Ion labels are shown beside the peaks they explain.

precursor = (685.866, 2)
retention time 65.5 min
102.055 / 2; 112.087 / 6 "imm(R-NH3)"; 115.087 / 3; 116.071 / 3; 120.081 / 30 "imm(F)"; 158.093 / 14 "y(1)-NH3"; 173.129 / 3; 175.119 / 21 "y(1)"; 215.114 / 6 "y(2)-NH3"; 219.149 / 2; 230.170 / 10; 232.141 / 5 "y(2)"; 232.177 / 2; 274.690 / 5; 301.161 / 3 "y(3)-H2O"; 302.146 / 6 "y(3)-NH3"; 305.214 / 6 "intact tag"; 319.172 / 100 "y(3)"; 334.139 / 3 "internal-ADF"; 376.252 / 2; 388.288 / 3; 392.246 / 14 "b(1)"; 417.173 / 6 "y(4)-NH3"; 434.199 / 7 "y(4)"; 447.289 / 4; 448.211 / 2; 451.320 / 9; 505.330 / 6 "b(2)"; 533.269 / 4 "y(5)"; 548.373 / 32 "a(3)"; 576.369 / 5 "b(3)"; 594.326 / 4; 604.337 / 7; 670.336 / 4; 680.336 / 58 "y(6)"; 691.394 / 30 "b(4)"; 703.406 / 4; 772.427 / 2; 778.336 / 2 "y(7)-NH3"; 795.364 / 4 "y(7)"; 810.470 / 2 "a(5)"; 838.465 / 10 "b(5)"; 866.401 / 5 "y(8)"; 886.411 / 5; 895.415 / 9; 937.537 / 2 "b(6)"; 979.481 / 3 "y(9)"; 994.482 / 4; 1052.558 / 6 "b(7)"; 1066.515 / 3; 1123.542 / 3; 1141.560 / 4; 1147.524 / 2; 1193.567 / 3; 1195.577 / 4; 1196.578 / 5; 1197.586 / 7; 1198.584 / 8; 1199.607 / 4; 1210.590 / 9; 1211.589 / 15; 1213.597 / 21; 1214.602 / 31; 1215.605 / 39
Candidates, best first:
1. (tmtpro)-SIADFVDSGR, probability 99%
PTMs: a TMTpro tag on the N-terminus | Molecular formula: C53[13C]7H96N14[15N]2O20 | Calculated mass: 1369.7162 Da | Matched intensity: 62% | Bond coverage: 9 of 9 | Measured neutral mass: 1369.717 Da

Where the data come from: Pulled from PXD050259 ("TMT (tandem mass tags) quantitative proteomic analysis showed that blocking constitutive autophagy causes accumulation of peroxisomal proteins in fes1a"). Sample from Arabidopsis thaliana. Recorded for this sample: material: seedlings; medium: MS solid medium. Digested with trypsin. The spectra come from Q Exactive HF, and fragmentation was by HCD.